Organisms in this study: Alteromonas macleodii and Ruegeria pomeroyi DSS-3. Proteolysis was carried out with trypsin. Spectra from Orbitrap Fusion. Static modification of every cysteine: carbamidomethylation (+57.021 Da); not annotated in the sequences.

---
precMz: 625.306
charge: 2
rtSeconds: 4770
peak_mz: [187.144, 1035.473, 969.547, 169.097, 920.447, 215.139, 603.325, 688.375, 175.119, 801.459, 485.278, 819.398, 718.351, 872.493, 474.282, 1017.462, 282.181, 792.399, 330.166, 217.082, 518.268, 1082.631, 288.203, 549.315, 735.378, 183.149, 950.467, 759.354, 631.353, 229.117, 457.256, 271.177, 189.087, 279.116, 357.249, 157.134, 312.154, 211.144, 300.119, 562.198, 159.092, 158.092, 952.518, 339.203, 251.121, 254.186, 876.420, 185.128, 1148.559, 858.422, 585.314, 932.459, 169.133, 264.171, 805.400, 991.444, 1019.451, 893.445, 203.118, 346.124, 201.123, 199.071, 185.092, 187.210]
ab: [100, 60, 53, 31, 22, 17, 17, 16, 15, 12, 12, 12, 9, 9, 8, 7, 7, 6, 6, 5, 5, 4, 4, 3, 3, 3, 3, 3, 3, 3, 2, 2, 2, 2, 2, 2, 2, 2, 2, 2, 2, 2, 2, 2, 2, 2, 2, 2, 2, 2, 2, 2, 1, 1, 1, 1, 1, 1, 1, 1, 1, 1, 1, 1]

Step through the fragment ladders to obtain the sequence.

Precursor record: m/z 625.306 | charge 2+ | neutral mass 1248.597 Da.

y ions in order from the C-terminus, measured from water plus a proton (19.018):
y1 175.119: +156.101 = R
y2 288.203: +113.084 = L/I
y3 474.282: +186.079 = W
y4 603.325: +129.043 = E
y5 718.351: +115.026 = D
y6 819.398: +101.047 = T
y7 920.447: +101.049 = T
y8 1035.473: +115.026 = D
y9 1148.559: +113.086 = L/I
Final y -> MH+: 101.05 = T

From the N-terminus, the b series, with one proton (1.007) as its origin:
b2 215.139: +214.132 = a gap, perhaps L/I + T
b3 330.166: +115.027 = D

The peptide assignment is TLDTTDEWIR, for which the calculated mass is 1248.599 Da. Telling L from I takes more than these masses.

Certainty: 0.99
Fragment ions: 158.092 = y1-NH3; 159.092 = immonium W; 175.119 = y1; 187.144 = a2; 189.087 = int DT-CO; 199.071 = int DT-H2O; 201.123 = int LD-CO; 215.139 = b2; 217.082 = int DT; 229.117 = int LD; 271.177 = y2-NH3; 288.203 = y2; 312.154 = b3-H2O; 330.166 = b3; 346.124 = int TDE; 457.256 = y3-NH3; 474.282 = y3; 585.314 = y4-H2O; 603.325 = y4; 718.351 = y5; 819.398 = y6; 920.447 = y7; 1017.462 = y8-H2O; 1035.473 = y8; 1148.559 = y9
Likely also present: APIPALGLSNAAR/2 at m/z 625.86, with 169.097 = b2; 282.181 = b3; 518.268 = y5; 631.353 = y6; 688.375 = y7; 801.459 = y8; 872.493 = y9; 969.547 = y10; 1082.631 = y11